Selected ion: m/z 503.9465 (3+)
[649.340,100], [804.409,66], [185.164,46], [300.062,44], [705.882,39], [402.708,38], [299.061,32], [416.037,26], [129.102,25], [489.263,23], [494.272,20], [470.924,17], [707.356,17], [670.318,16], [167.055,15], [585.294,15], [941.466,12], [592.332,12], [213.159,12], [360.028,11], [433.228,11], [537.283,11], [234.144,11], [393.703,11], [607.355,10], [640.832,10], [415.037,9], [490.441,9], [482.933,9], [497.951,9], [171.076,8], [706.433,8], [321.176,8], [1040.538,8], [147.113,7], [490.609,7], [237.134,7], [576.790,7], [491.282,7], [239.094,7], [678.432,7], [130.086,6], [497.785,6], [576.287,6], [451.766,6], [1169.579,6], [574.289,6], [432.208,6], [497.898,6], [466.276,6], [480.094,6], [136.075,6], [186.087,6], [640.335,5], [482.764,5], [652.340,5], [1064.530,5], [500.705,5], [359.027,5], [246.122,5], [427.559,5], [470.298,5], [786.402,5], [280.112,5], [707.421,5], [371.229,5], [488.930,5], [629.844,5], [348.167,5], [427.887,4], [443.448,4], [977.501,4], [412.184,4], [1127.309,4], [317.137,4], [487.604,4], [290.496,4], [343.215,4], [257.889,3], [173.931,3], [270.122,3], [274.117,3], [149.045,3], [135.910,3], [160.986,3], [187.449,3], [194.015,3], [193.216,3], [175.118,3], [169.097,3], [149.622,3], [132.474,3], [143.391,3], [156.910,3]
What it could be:
  VLKQ(+0.98)VHPDTGISSK, probability 99%
Mods: deamidation on Q4 | Formula: C66H112N18O22 | Cleavages seen: 12 of 13 | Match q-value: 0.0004 | Measured neutral mass: 1508.818 Da
Interpreted peaks: 147.11 y1, 234.14 y2, 321.18 y3, 491.28 y5, 592.33 y6, 707.36 y7, 804.41 y8, 402.71 y8++, 941.47 y9, 1040.54 y10, 1169.58 y11, 585.29 y11++, 649.34 y12++, 433.23 y12+++, 705.88 y13++, 470.92 y13+++, 213.16 b2, 470.30 b4, 129.10 y1-H2O, 130.09 y1-NH3, 786.40 y8-H2O, 393.70 y8-H2O++, 576.29 y11-H2O++, 640.34 y12-H2O++, 640.83 y12-NH3++, 629.84 b12-H2O++, 185.16 a2, 237.13 internal VH, 371.23 internal LKQ(+0.98), 494.27 internal KQ(+0.98)VH, 576.79 y11-H2O++ isotope

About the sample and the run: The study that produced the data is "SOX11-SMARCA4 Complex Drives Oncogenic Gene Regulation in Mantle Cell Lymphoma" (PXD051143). This one is from Homo sapiens. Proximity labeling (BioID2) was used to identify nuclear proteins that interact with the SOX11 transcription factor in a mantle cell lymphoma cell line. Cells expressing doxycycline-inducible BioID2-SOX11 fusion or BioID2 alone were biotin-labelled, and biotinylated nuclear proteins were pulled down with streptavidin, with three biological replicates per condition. Sample conditions: strain: JVM2; material: nuclear protein extract; genotype: BioID2-SOX11 fusion; treatment: doxycycline 0.1 ug/mL and biotin 50 uM; time: 24 h; extract: streptavidin pull-down of biotinylated proteins. Digestion of the proteins employed trypsin. Recorded with HCD fragmentation (instrument: Orbitrap Fusion Lumos).